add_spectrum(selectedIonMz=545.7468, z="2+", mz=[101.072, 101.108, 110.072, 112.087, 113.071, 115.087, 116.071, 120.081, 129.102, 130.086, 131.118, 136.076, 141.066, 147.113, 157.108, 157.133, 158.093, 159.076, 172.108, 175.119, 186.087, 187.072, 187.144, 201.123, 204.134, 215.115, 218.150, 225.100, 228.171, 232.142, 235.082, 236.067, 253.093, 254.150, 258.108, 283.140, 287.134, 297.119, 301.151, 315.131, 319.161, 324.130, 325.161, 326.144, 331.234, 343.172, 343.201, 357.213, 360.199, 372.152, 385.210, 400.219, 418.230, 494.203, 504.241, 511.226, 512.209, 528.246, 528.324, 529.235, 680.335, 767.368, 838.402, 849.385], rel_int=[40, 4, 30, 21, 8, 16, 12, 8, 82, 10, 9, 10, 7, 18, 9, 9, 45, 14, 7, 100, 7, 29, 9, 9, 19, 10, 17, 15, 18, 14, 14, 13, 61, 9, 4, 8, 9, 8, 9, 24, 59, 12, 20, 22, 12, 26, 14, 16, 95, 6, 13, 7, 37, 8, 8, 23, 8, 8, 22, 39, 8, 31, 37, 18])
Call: DHASASAFER - fairly high
Precursor mass error: -4.5 ppm | Explained intensity: 30% | Bonds covered: 4 of 9 | Source protein: Dolichyl-diphosphooligosaccharide--protein glycosyltransferase subunit STT3 (ti, A7UW38) | Observed mass: 1089.479 Da
Fragment matches: y1 (175.12), y6 (680.34), y7 (767.37), y8 (838.40), b2 (253.09), b3 (324.13), y1-H2O (157.11), y1-NH3 (158.09), y2-NH3 (287.13), b2-H2O (235.08), a2 (225.10), Imm-H (110.07), Imm-R-NH3 (112.09), Imm-F (120.08)

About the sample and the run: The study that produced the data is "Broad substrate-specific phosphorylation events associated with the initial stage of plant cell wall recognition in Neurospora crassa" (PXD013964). Sample source (organism): Neurospora crassa. Sample details: strain: FGSC 2489; genotype: wild type; medium: Vogel's salts, pre-grown on 2% sucrose; treatment: D-galacturonic acid + L-rhamnose; dose: 1 mM each; time: 2 minute. Enzymatic digestion was performed using trypsin. Acquisition instrument: Q Exactive.